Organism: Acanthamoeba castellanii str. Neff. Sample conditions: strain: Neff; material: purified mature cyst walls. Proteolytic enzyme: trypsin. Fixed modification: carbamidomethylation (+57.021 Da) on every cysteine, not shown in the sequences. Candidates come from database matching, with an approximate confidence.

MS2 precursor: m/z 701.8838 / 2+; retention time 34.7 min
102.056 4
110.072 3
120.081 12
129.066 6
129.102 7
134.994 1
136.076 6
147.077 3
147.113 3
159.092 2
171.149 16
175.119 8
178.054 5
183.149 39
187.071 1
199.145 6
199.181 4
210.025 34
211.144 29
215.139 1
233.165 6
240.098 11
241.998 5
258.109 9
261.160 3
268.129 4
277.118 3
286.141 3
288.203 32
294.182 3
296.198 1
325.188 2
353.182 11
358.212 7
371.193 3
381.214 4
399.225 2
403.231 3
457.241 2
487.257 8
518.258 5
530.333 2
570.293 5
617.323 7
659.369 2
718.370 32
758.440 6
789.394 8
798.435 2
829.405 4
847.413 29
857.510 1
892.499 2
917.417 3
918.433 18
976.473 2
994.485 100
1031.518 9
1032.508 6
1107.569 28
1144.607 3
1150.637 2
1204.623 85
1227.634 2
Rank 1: VVPLFETVDDLR
Confidence: confident
Calculated monoisotopic mass: 1401.7504 Da | Error: +1.9 ppm | Explained intensity: 70% | Protein match: phosphoenolpyruvate carboxylase (ACA1_059840, L8GWF8) | Location: 536-547 | Species: Acanthamoeba castellanii | Precursor neutral mass: 1401.753 Da
Annotated peaks: 175.119 = y1 +R | 288.203 = y2 +L | 403.231 = y3 +D | 518.258 = y4 +D | 617.323 = y5 +V | 718.370 = y6 +T | 847.413 = y7 +E | 994.485 = y8 +F | 1107.569 = y9 +L | 1204.623 = y10 +P | 199.145 = b2 +VV | 296.198 = b3 +P | 829.405 = y7-H2O | 976.473 = y8-H2O | 171.149 = a2 | 183.149 = PL-CO internal | 211.144 = PL internal | 233.165 = LF-CO internal | 261.160 = LF internal | 277.118 = FE internal | 358.212 = PLF internal | 487.257 = PLFE internal | 102.056 = immonium E | 120.081 = immonium F